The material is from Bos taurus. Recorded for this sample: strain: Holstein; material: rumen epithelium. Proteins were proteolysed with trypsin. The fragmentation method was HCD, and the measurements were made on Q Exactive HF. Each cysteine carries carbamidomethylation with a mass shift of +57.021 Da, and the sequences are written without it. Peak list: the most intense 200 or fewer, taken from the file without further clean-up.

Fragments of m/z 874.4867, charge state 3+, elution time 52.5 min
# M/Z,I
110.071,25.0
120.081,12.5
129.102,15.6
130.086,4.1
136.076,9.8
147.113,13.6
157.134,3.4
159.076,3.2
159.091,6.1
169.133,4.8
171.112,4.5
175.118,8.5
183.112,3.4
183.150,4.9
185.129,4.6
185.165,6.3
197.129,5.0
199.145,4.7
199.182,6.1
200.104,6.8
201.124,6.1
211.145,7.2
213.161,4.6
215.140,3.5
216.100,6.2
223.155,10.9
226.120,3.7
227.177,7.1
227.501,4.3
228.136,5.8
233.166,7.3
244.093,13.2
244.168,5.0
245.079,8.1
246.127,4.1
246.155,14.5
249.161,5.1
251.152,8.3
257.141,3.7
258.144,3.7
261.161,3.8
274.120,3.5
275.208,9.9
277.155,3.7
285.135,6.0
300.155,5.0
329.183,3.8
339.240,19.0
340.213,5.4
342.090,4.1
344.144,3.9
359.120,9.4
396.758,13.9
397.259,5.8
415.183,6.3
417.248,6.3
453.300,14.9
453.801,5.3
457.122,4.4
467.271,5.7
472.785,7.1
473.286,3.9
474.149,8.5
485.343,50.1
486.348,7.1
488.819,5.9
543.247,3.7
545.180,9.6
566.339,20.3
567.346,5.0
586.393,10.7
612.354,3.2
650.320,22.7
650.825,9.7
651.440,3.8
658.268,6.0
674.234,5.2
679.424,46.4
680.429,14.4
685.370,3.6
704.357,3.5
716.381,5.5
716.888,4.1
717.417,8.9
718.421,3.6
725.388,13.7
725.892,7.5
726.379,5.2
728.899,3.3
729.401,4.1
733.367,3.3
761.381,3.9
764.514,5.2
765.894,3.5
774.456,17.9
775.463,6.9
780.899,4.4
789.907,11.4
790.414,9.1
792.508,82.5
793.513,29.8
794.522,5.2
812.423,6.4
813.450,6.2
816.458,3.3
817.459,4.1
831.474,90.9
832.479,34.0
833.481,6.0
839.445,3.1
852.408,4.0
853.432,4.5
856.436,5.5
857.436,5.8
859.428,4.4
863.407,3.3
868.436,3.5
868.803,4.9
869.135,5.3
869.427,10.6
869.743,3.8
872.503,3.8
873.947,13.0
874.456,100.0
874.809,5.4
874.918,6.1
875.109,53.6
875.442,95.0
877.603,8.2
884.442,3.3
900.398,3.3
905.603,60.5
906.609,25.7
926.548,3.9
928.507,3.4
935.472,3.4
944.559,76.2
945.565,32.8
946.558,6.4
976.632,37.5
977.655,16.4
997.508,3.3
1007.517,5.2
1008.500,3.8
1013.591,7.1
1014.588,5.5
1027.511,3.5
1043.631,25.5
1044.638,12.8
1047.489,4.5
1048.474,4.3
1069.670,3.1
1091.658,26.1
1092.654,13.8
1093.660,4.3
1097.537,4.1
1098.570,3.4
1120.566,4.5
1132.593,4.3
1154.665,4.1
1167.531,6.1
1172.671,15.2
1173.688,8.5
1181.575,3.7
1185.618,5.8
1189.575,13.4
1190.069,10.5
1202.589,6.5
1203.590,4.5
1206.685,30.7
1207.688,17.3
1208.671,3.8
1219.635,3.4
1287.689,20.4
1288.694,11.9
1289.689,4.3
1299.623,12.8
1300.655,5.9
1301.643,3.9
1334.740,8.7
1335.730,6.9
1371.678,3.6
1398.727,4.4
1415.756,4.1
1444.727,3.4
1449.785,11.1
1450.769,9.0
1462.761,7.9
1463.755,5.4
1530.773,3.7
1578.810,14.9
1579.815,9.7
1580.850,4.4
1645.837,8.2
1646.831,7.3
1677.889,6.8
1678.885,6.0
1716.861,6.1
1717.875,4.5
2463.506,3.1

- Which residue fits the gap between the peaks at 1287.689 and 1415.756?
  They sit 128.067 apart, and that matches glutamine (Q) (residue mass 128.059).

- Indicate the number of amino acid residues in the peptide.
  Its length is 24 residues.

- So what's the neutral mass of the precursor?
  Taking the proton mass 1.00728 off the m/z and then multiplying by 3 gives 2620.438 Da.

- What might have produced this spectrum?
  RPNVVLLLADDQDEVLGGMTPLKK
Match probability: 99%

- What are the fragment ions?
  129.102 → y1-H2O
130.086 → y1-NH3
147.113 → y1
157.134 → LA-CO internal
171.112 → LG internal
183.150 → PL-CO internal
185.129 → LA internal
185.165 → VL-CO internal
199.145 → VV internal
199.182 → LL-CO internal
211.145 → PL internal
213.161 → VL internal
216.100 → DQ-CO internal
227.177 → LL internal
228.136 → LGG internal
244.093 → DQ internal
245.079 → DE internal
275.208 → y2
300.155 → LAD internal
339.240 → PLK internal
340.213 → b6++
344.144 → DEV internal
359.120 → DDQ internal
396.758 → b7++
397.259 → b7++ iso1
415.183 → LADD internal
453.300 → b8++
453.801 → b8++ iso1
467.271 → b4
472.785 → y9++
473.286 → y9++ iso1
474.149 → DDQD internal
485.343 → y4
486.348 → y4 iso1
488.819 → b9++
566.339 → b5
567.346 → b5 iso1
586.393 → y5
679.424 → b6
680.429 → b6 iso1
716.381 → b13-H2O++
716.888 → b13-H2O++ iso1
725.388 → b13++
725.892 → b13++ iso1
764.514 → a7
765.894 → y14++
774.456 → y7
775.463 → y7 iso1
780.899 → b14-H2O++
789.907 → b14++
790.414 → b14++ iso1
792.508 → b7
793.513 → b7 iso1
794.522 → b7 iso2
831.474 → y8
832.479 → y8 iso1
833.481 → y8 iso2
839.445 → b15++
868.803 → prec-NH3+++
869.135 → prec-NH3+++ iso1
877.603 → a8
905.603 → b8
906.609 → b8 iso1
926.548 → y9-H2O
944.559 → y9
945.565 → y9 iso1
976.632 → b9
1043.631 → y10
1044.638 → y10 iso1
1091.658 → b10
1092.654 → b10 iso1
1093.660 → b10 iso2
1154.665 → y11-H2O
1172.671 → y11
1206.685 → b11
1207.688 → b11 iso1
1287.689 → y12
1288.694 → y12 iso1
1289.689 → y12 iso2
1334.740 → b12
1398.727 → y13-NH3
1415.756 → y13
1449.785 → b13
1530.773 → y14
1578.810 → b14
1579.815 → b14 iso1
1677.889 → b15
1678.885 → b15 iso1
1716.861 → y16
1717.875 → y16 iso1

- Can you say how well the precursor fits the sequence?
  The m/z should be 874.4826 in theory, so the error is +4.7 ppm.

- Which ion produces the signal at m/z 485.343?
  At m/z 485.343: y4, corresponding to the last 4 residues (PLKK), charge 1+.